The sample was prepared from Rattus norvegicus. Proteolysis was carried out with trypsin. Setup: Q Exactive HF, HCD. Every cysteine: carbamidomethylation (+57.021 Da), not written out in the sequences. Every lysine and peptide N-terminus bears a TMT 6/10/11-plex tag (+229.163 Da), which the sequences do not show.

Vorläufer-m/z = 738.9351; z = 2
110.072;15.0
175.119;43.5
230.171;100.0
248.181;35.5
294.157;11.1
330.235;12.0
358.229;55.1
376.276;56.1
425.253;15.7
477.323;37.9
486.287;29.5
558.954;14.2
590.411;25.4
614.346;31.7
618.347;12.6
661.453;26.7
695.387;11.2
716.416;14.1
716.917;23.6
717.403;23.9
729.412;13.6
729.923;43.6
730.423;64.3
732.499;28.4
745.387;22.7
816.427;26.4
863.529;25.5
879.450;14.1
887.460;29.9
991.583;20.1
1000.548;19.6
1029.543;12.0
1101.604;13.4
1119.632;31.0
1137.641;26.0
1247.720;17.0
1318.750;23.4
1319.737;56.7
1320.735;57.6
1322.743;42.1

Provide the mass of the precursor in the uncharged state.
1475.856 Da, where the mass equals 2 times (m/z − 1.00728).

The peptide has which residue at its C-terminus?
K = lysine.

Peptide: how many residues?
Residues: 9.

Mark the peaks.
mz,ion
230.171,intact tag
330.235,a1
358.229,b1
376.276,y1
477.323,y2
486.287,b2
590.411,y3
614.346,b3
661.453,y4
729.923,parent-18(2+)
730.423,parent-17(2+)
745.387,b4
816.427,b5
863.529,y6
887.460,b6
991.583,y7
1000.548,b7
1101.604,b8
1119.632,y8

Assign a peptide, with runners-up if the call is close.
1. QQQMAALTK (firm, 99%)

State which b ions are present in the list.
b1, b2, b3, b4, b5, b6, b7 and b8.